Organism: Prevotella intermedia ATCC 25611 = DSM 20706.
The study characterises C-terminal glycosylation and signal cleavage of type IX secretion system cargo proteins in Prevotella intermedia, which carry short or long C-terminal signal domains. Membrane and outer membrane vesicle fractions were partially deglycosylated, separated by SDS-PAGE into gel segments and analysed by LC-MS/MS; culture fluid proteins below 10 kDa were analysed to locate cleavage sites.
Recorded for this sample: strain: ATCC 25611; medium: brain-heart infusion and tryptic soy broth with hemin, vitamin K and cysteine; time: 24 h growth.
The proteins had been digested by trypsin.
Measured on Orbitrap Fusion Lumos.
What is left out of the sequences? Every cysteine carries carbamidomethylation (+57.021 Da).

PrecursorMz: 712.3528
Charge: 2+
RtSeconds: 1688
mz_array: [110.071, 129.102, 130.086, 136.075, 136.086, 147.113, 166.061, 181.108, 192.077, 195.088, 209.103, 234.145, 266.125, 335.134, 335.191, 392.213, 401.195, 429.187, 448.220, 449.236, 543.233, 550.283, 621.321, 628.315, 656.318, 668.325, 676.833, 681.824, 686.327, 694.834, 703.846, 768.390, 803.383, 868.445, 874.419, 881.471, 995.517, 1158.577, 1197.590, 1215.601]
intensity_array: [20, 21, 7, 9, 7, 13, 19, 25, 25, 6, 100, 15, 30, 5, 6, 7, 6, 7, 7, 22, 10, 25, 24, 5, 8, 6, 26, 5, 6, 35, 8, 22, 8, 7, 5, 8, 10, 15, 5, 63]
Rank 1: AHGYNLFATGGTSK
Confidence: 99%
Modified residues: none
Monoisotopic mass: 1422.6892 Da
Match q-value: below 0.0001
Observed mass: 1422.691 Da
Ions assigned: 147.113 (y1), 234.145 (y2), 335.191 (y3), 392.213 (y4), 449.236 (y5), 550.283 (y6), 621.321 (y7), 768.390 (y8), 881.471 (y9), 995.517 (y10), 1158.577 (y11), 1215.601 (y12), 676.833 (y13 2+), 209.103 (b2), 266.125 (b3), 429.187 (b4), 543.233 (b5), 656.318 (b6), 803.383 (b7), 874.419 (b8), 129.102 (y1-H2O), 130.086 (y1-NH3), 1197.590 (y12-H2O), 668.325 (y13-NH3 2+), 181.108 (a2), 401.195 (a4), 628.315 (a6), 195.088 (int HG), 335.134 (int GYN), 448.220 (int GYNL), 110.071 (imm(H)), 136.075 (imm(Y))